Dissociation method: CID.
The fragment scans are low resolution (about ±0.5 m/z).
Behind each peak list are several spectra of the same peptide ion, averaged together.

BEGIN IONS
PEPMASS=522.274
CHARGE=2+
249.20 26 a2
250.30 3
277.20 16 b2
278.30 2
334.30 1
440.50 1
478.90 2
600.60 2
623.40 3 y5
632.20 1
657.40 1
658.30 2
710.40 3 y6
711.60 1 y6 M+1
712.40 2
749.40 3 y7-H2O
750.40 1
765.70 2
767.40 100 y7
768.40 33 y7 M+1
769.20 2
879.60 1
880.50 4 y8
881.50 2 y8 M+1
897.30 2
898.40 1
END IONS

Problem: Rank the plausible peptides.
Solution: YLGSDYVVK
Confidence: near certain

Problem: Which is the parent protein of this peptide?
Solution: DNA topoisomerase 1 (topA, P06612), residues 20 to 28.

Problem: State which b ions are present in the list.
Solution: b2.

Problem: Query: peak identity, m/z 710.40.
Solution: At m/z 710.40 the ion is y6, which denotes the last 6 residues (SDYVVK), charge 1+.